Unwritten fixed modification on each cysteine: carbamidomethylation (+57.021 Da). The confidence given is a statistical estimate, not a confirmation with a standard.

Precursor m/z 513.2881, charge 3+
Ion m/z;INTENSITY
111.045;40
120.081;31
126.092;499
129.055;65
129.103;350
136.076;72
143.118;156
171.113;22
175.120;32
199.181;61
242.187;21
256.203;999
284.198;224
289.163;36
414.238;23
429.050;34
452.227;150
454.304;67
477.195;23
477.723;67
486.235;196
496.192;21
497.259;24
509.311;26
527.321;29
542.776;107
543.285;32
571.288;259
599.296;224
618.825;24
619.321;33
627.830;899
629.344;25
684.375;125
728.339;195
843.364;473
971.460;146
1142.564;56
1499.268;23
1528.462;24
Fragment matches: y1 = 175.120; y2 = 289.163; y3 = 452.227; y4 = 599.296; y5 = 728.339; y6 = 843.364; y7 = 971.460; y7++ = 486.235; y8++ = 542.776; y9++ = 571.288; y10++ = 627.830; y11++ = 684.375; b1 = 171.113; b2 = 284.198; b4 = 454.304; y7-NH3++ = 477.723; y10-H2O++ = 618.825; y10-NH3++ = 619.321; a1 = 143.118; a2 = 256.203; int(LK) = 242.187; int(GLKD) = 414.238; immonium F = 120.081; immonium Y = 136.076
Candidates, best first:
1) (ac)-KIIGLKDEFYNR (95%)
Mods: acetylation on the N-terminus | Elemental formula: C71H112N18O20 | Monoisotopic mass: 1536.8300 Da | Error: +8.1 ppm | Matched intensity: 77% | Backbone bonds with an ion: 11 of 11 | Protein: Serine/threonine-protein phosphatase 4 regulatory subunit 3A (PPP4R3A, Q6IN85) | Protein positions: 561-572 | Species: Homo sapiens

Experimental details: The origin of the sample is Homo sapiens. Peptides were generated by digestion with trypsin. Fragmentation used: HCD.